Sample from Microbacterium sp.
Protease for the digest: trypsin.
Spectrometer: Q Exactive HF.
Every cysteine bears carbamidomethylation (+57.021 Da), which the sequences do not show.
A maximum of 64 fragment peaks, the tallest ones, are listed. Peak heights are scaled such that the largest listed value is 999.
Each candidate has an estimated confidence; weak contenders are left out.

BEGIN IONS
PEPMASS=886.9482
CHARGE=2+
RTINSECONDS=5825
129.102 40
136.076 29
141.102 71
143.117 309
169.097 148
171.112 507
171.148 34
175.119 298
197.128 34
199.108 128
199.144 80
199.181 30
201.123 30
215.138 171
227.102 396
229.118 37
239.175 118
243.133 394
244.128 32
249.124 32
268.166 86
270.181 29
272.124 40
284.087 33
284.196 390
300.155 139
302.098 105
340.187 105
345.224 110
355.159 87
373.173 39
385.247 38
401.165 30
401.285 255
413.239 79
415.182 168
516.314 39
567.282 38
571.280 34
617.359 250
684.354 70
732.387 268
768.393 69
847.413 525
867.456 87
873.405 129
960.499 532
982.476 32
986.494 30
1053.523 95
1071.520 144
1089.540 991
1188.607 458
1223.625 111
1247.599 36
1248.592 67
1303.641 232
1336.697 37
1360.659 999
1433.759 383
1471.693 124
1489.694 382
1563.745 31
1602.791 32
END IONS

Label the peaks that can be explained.
175.119 y(1)
401.285 y(3)
516.314 y(4)
617.359 y(5)
732.387 y(6)
847.413 y(7)
960.499 y(8)
1089.540 y(9)
1188.607 y(10)
1303.641 y(11)
1360.659 y(12)
1489.694 y(13)
1602.791 y(14)
171.112 b(2)
284.196 b(3)
413.239 b(4)
684.354 b(7)
1071.520 y(9)-H2O
1471.693 y(13)-H2O
567.282 b(6)-H2O
143.117 a(2)
385.247 a(4)
201.123 VE-CO internal
215.138 LE-CO internal
229.118 VE internal
243.133 LE internal
272.124 GDV internal
284.087 EGD-H2O internal
300.155 LEG internal
302.098 EGD internal
401.165 EGDV internal
415.182 LEGD internal

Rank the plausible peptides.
{"GLLEGDVEIDDTDLLR": "99%"}